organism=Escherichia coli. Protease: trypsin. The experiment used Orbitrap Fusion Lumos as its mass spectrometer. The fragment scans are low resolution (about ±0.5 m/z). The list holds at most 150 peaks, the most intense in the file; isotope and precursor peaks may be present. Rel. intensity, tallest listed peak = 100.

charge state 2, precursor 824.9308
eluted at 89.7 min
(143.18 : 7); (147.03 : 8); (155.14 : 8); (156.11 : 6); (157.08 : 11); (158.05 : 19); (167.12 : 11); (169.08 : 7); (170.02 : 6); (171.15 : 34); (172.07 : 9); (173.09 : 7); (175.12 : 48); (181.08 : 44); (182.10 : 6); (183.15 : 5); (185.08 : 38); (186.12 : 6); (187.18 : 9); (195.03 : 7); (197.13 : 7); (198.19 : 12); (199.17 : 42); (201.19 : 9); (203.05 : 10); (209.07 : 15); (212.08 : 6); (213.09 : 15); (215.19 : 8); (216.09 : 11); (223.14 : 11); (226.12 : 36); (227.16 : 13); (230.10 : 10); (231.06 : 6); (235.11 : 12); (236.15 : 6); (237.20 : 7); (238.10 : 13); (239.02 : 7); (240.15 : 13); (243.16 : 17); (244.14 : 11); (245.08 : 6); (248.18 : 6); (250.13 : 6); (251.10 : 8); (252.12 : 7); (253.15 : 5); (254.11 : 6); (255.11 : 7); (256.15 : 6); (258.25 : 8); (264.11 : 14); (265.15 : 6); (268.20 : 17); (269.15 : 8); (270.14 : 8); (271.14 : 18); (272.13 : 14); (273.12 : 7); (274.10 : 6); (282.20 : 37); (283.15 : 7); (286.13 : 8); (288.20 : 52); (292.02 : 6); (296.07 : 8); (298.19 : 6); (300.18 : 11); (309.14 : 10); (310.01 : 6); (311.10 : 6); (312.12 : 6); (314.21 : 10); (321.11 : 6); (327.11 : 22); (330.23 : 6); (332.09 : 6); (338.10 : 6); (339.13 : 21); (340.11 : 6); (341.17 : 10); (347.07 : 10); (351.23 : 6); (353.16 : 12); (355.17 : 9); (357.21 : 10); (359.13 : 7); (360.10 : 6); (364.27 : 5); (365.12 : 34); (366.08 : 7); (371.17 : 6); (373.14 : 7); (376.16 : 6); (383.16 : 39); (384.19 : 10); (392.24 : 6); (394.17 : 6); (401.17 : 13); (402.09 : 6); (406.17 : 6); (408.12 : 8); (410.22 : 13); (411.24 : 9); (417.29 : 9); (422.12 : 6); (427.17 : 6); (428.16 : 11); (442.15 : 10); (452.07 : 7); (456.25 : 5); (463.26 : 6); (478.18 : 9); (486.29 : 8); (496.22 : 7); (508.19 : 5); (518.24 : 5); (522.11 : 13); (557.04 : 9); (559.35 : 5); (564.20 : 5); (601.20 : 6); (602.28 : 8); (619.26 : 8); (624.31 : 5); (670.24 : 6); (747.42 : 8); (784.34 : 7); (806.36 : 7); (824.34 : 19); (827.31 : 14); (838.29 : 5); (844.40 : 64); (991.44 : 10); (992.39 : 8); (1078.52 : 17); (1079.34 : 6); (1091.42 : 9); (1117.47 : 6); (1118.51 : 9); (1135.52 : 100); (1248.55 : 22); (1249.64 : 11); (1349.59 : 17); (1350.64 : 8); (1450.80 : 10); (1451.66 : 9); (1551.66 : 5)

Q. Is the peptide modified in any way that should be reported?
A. The answer is no.

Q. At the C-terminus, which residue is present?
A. Arginine, written R.

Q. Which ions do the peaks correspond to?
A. 175.12 (y1 +R); 288.20 (y2 +I); 417.29 (y3 +E); 518.24 (y4 +T); 619.26 (y5 +T); 747.42 (y6 +Q); 844.40 (y7 +P); 991.44 (y8 +F); 1078.52 (y9 +S); 1135.52 (y10 +G); 1248.55 (y11 +I); 1349.59 (y12 +T); 1450.80 (y13 +T); 199.17 (b2 +PT); 300.18 (b3 +T); 401.17 (b4 +T); 157.08 (y1-H2O); 158.05 (y1-NH3); 271.14 (y2-NH3); 601.20 (y5-H2O); 602.28 (y5-NH3); 1117.47 (y10-H2O); 1118.51 (y10-NH3); 181.08 (b2-H2O); 282.20 (b3-H2O); 383.16 (b4-H2O); 171.15 (a2); 373.14 (a4); 486.29 (a5); 384.19 (b4-H2O isotope); 992.39 (y8 isotope); 1079.34 (y9 isotope); 1249.64 (y11 isotope); 1350.64 (y12 isotope); 1451.66 (y13 isotope)

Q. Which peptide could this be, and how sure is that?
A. PTTTIGSFPQTTEIR (confidence 0.99)